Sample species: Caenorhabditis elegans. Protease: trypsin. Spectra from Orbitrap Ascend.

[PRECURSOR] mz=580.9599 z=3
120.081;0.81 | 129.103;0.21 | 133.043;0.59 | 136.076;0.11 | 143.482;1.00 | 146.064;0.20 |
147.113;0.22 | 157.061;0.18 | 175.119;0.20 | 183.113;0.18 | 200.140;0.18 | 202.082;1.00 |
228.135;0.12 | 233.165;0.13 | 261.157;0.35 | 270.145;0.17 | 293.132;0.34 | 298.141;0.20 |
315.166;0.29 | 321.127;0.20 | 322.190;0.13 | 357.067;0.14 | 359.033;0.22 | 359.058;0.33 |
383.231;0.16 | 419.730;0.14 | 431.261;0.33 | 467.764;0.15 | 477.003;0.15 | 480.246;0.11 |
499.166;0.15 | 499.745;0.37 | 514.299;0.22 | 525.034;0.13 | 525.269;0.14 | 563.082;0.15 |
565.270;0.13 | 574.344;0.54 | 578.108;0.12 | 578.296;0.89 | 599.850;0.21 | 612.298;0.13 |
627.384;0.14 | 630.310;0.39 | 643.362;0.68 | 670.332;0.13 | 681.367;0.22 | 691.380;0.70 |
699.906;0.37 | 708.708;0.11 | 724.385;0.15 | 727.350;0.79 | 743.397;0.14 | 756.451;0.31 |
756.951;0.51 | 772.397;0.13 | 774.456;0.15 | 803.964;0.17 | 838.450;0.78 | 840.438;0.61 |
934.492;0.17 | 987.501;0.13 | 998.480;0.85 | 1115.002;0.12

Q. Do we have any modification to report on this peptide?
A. Yes. Modification list: carbamidomethylation on C8 and oxidation on M11.

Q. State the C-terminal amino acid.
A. It is lysine (K).

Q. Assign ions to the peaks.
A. imm(F) at 120.081; y1-H2O at 129.103; imm(C(cam)) at 133.043; y1 at 147.113; b2 at 202.082; y2 at 261.157; b3-NH3 at 298.141; b3 at 315.166; y7++ at 419.730; y4 at 431.261; y8++ at 499.745; y5-CH4SO at 514.299; b5-H2O at 525.269; y5 at 578.296; b6-H2O at 612.298; y6-CH4SO at 627.384; b6 at 630.310; y6 at 691.380; b7 at 743.397; y7-CH4SO at 774.456; y7 at 838.450; y8 at 998.480

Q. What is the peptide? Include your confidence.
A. SNILDSIC(cam)FIM(ox)GINK
Confidence: 99%
Runners-up: none

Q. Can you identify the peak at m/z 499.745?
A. m/z 499.745: y8++, the last 8 residues (CFIMGINK), charge 2+.

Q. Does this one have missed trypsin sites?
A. It has none.

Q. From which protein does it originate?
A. Mitotic chromosome and X-chromosome-associated protein mix-1 (mix-1, Q09591), residues 39 to 53.

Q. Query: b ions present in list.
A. b2, b3, b6 and b7.